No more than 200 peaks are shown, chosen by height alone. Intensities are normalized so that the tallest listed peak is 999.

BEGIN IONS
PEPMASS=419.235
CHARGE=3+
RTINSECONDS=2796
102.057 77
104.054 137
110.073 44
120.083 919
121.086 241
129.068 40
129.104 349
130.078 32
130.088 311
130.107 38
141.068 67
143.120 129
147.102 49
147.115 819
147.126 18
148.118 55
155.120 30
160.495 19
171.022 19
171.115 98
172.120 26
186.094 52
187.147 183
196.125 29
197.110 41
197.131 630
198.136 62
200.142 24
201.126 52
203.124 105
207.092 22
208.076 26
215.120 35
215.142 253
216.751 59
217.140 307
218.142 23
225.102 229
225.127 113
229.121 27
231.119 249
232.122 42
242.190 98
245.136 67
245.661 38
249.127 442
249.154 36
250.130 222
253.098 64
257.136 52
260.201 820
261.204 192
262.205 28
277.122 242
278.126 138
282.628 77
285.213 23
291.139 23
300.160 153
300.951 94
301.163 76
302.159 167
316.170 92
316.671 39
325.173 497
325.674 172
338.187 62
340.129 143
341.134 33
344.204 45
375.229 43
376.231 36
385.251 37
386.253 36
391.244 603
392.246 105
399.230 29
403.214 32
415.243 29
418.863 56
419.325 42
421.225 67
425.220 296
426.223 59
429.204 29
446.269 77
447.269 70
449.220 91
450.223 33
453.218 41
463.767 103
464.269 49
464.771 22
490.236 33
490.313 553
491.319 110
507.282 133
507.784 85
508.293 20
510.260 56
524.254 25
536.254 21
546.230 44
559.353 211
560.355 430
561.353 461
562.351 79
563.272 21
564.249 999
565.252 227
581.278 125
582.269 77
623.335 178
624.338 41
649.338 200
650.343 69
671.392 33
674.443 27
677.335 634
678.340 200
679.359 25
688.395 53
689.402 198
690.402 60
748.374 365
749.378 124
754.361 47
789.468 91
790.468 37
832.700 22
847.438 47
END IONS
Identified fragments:
ion	m/z
a1	102.057
imm. M	104.054
imm. H	110.073
y1-H2O	129.104
y1-NH3	130.088
y1-H2O M+1	130.107
internal-AV-CO	143.120
y1	147.115
y1 M+1	148.118
internal-AV	171.115
internal-AV M+1	172.120
y3 2+	196.125
internal-LS	201.126
internal-VM-CO	203.124
internal-SH-H2O	207.092
a2	215.142
internal-MI-CO	217.140
internal-MI-CO M+1	218.142
internal-SH	225.102
b2-H2O	225.127
internal-DI	229.121
internal-VM	231.119
internal-VM M+1	232.122
y2-H2O	242.190
internal-MI	245.136
y4 2+	245.661
internal-HD	253.098
y2	260.201
y2 M+1	261.204
y2 M+2	262.205
b5-H2O 2+	282.628
internal-DIA	300.160
internal-AVM	302.159
internal-LSH	338.187
internal-SHD	340.129
internal-SHD M+1	341.134
internal-VMI	344.204
y3	391.244
y3 M+1	392.246
internal-DIAV	399.230
internal-IAVM	415.243
b4-H2O	449.220
b4-H2O M+1	450.223
internal-LSHD	453.218
y8 2+	463.767
y8 2+ M+1	464.269
y8 2+ M+2	464.771
y4	490.313
y4 M+1	491.319
y9 2+	507.282
y9 2+ M+1	507.784
y5	561.353
y5 M+1	562.351
b5-H2O	564.249
b5-H2O M+1	565.252
y6	674.443
b6-H2O	677.335
b6-H2O M+1	678.340
b7-H2O	748.374
b7-H2O M+1	749.378
y7	789.468
y7 M+1	790.468
b8-H2O	847.438
Top candidate: ELSHDIAVMIK (firm, 99%)
Formula: C55H94N14O17S | Theoretical neutral mass: 1254.6642 Da | Explained intensity: 59% | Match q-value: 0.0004 | From protein: Ribonuclease Y (rny, A0A1D2LR56) | Taxon: Brochothrix thermosphacta
Further peaks fit a co-eluting peptide: FELADIK (2+, m/z 418.24): b2 277.122, y3 375.229, y4 446.269, y5 559.353, y6 688.395

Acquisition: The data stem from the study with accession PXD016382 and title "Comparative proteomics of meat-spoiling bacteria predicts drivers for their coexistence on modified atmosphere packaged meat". The sample: material: bacterial cells; medium: meat simulation medium; time: exponential growth phase. The protease here was trypsin. The peptide ions were fragmented by HCD; the mass spectrometer was Q Exactive HF-X.